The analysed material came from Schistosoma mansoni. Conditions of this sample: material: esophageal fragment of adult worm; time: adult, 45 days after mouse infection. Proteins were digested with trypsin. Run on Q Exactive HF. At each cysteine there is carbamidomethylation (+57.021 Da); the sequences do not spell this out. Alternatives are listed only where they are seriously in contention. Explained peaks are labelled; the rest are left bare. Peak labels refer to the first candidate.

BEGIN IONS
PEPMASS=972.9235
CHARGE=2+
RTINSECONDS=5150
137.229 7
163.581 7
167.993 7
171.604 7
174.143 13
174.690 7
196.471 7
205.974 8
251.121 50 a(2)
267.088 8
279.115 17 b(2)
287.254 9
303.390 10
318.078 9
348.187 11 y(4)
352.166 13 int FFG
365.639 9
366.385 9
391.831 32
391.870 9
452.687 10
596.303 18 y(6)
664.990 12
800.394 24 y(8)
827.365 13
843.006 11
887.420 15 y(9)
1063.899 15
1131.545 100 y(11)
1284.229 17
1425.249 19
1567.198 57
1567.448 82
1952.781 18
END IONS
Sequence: MFFGTDDPFSGFFTSGGK
Probability correct: 90%
PTMs: none
Formula: C91H121N19O27S
Theoretical neutral mass: 1943.8400 Da
Precursor mass error: -3.9 ppm
Explained intensity: 37%
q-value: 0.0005
Protein: DnaJ homolog subfamily B member 13 (G4VQD2)
Residues the ladder does not order: M1-F2, F3-D7, P8-F9, G11-F12, F13-T14, S15-K18